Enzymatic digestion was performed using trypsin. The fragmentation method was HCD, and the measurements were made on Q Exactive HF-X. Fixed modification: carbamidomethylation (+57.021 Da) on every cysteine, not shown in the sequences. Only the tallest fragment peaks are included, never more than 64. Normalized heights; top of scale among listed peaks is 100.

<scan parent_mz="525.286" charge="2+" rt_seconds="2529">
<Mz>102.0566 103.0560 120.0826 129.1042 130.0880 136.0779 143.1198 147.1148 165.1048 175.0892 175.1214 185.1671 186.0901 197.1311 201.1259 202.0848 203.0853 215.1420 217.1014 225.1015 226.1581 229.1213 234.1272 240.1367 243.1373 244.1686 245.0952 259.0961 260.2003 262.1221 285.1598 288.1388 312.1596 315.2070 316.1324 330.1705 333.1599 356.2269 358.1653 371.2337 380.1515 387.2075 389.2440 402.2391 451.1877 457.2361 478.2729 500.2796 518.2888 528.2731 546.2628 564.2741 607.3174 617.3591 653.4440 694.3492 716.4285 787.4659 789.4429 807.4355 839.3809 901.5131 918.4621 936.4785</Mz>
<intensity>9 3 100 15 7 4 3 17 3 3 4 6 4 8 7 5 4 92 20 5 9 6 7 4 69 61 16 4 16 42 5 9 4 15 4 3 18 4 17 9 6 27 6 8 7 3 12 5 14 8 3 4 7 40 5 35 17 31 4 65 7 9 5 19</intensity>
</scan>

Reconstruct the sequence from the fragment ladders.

The precursor sits at m/z 525.286 with charge 2+, so the neutral mass is 1048.557 Da.

y ions read from the C-terminal end; the starting point is water plus a proton (19.018):
y1 147.1148: +128.0970 = K
y2 244.1686: +97.0538 = P
y3 315.2070: +71.0384 = A
y4 478.2729: +163.0659 = Y
y5 607.3174: +129.0445 = E
y6 694.3492: +87.0318 = S
y7 807.4355: +113.0863 = L/I
y8 936.4785: +129.0430 = E
Taking the last y ion from MH+ leaves 113.09 = L/I

The b series is read from the N-terminus and starts from a proton (1.007):
b2 243.1373: +242.1300 = a gap consistent with E + L/I, or K + N
b3 356.2269: +113.0896 = L/I

It matches LELSEYAPK, which is 1048.544 Da by calculation. Caveat: nothing in these steps tells L from I.

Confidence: very high
What each peak is:
102.06: imm(E)
129.10: y(1)-H2O
130.09: y(1)-NH3
136.08: imm(Y)
147.11: y(1)
201.13: internal LS
215.14: a(2)
226.16: y(2)-H2O
243.14: b(2)
244.17: y(2)
312.16: internal ELS-H2O
315.21: y(3)
330.17: internal ELS
356.23: b(3)
380.15: internal SEY
451.19: internal SEYA
478.27: y(4)
607.32: y(5)
694.35: y(6)
807.44: y(7)
918.46: y(8)-H2O
936.48: y(8)